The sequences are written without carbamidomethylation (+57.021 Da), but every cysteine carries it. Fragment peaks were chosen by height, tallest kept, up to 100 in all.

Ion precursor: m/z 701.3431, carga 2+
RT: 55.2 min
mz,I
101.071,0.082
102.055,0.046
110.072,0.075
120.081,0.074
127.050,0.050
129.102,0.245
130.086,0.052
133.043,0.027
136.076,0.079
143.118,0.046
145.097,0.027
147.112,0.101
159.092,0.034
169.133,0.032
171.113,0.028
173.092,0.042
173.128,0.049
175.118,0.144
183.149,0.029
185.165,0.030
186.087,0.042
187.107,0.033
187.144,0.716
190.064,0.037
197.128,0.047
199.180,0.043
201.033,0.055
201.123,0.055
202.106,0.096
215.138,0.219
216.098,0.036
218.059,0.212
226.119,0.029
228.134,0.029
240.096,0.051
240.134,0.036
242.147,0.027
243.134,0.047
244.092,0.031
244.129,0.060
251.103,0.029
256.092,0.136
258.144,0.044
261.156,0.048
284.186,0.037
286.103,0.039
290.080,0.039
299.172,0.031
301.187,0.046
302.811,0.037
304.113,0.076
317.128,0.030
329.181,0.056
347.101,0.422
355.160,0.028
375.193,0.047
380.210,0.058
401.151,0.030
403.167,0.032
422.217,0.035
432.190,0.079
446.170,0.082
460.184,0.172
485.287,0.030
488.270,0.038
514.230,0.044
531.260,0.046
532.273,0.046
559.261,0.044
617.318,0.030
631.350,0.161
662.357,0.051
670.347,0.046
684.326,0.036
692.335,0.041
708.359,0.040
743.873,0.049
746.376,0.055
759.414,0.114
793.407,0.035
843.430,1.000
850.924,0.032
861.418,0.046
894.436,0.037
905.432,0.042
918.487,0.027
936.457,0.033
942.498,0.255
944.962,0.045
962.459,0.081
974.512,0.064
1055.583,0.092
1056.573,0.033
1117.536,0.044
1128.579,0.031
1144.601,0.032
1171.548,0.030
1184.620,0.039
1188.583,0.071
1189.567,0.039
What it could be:
* GCEIVPDVNVSGR [0.99]
Bonds covered: 7 of 12
Neutral mass: 1400.672 Da
Order taken from the database: G1-C2, V8-G12
Interpreted peaks: y1 175.12 | y6 631.35 | y7 746.38 | y8 843.43 | y8++ 422.22 | y9 942.50 | y10 1055.58 | y11 1184.62 | b2 218.06 | b3 347.10 | b4 460.18 | a2 190.06 | a4 432.19 | prec-H2O++ 692.34 | int(VSG-H2O) 226.12 | int(VSG) 244.13 | immonium E 102.06 | immonium C(cam) 133.04

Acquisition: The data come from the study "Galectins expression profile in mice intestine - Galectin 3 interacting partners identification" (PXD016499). Sample origin: Mus musculus. Experimental condition: strain: C57BL/6; material: jejunum enterocytes. The digesting enzyme was trypsin. The spectra were recorded with HCD fragmentation.